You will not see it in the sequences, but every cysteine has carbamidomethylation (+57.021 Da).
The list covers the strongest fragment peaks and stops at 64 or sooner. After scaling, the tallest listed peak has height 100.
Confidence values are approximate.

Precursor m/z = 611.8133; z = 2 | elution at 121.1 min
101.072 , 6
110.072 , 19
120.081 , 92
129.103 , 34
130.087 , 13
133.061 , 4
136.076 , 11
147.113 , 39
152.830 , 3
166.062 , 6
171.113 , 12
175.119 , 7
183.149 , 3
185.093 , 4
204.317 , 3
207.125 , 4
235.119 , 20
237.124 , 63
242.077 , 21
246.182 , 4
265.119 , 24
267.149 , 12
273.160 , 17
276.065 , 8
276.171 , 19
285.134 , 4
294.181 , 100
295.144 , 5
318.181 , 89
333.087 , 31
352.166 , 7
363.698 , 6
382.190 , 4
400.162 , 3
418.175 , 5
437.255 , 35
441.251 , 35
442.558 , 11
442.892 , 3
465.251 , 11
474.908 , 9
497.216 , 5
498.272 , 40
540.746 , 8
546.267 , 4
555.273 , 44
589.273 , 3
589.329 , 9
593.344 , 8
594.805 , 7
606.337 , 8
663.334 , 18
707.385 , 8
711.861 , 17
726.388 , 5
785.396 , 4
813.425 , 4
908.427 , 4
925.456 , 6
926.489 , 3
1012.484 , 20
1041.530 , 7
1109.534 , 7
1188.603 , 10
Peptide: IPSW[Dioxidation]TGAGFVR 75%
Observed mass: 1221.612 Da
Annotated peaks: {"175.119": "y1", "606.337": "y6", "707.385": "y7", "925.456": "y8", "1012.484": "y9", "1109.534": "y10", "555.273": "y10 2+", "908.427": "y8-NH3", "546.267": "y10-H2O 2+", "183.149": "a2", "120.081": "F immonium"}

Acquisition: The biological material was derived from Homo sapiens. Left ventricular myocardial biopsies from patients with aortic valve stenosis, mitral valve regurgitation and healthy donor hearts were profiled by label-free proteomics to find disease- and sex-specific protein changes. Individual samples were measured on an Orbitrap Fusion, and a pooled reference peptide mix from all groups was measured on a Q Exactive HF-X. Experimental condition: run type: pooled QC; method: Q Exactive HF-X, label-free data-dependent acquisition, unfractionated. Proteolytic enzyme: trypsin. Fragmented using HCD.